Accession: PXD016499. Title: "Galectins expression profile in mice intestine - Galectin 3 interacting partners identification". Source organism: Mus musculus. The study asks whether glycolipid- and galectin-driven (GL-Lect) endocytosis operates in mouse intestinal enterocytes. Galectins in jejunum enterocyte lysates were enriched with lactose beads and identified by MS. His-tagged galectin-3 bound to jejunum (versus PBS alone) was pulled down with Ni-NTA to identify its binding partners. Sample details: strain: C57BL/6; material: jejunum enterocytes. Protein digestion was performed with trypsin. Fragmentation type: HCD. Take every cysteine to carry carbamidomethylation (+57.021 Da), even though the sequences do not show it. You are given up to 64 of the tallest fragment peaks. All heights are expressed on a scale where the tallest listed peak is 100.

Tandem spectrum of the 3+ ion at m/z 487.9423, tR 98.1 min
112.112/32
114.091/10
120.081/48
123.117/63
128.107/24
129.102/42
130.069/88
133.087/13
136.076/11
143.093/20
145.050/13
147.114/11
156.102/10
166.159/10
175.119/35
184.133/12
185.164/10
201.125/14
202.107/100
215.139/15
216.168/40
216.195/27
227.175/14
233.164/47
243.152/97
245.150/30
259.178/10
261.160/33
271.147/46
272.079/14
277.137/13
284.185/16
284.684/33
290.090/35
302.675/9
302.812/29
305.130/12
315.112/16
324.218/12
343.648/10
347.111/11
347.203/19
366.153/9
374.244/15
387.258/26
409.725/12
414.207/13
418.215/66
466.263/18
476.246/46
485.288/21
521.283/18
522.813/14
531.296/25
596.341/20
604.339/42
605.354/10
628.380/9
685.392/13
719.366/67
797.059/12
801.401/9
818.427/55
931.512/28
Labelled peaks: 175.119 y(1), 347.203 y(3), 476.246 y(4), 604.339 y(5), 302.675 y(5)++, 719.366 y(6), 818.427 y(7), 409.725 y(7)++, 931.512 y(8), 466.263 y(8)++, 522.813 y(9)++, 596.341 y(10)++, 271.147 b(2), 418.215 b(3), 531.296 b(4), 801.401 y(7)-NH3, 112.112 a(1), 243.152 a(2), 227.175 int(LL), 233.164 int(FL-CO), 261.160 int(FL), 374.244 int(FLL), 120.081 F immonium
Putative IDs:
#1 [Delta:H(2)C(2)]-IMFLLVDKETAR 0.80
#2 another sequence or form 0.20
Neutral mass: 1460.805 Da